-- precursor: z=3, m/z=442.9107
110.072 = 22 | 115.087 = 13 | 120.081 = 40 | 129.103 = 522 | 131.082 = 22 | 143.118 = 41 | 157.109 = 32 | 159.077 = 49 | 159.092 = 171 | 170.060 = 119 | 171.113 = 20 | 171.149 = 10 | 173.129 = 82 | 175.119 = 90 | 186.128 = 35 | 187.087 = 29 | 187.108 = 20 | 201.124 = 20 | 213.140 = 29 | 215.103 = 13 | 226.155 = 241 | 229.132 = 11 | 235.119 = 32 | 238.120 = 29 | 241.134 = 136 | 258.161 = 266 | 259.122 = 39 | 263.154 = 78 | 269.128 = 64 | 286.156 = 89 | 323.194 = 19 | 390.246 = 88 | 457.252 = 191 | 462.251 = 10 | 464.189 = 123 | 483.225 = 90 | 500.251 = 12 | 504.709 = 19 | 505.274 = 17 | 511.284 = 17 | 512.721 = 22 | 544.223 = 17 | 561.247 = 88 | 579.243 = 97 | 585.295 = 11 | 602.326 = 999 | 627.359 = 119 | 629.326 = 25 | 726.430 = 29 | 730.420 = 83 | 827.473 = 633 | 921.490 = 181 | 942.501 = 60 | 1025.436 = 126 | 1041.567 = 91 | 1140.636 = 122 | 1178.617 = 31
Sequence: WVVDPKPDSKR
Confidence: almost certain
Mods: none
Matched intensity: 53%
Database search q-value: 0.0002
Explained peaks: y5 602.326 | y7 827.473 | a2 258.161 | internal PK 226.155 | immonium W 159.092 | y10 1140.636 | y9 1041.567 | y1 175.119 | b2 286.156 | y3 390.246 | y6 730.420 | y8 942.501 | y1-H2O 157.109 | internal VD-CO 187.108 | y4 505.274 | internal VD 215.103 | b4 500.251 | y5-NH3 585.295

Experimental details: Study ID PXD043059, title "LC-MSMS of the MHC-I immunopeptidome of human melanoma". Sample source (organism): Homo sapiens. Recorded for this sample: extract: MHC class I immunoprecipitated peptides. There was no protease digestion in this experiment. Which instrument? orbitrap.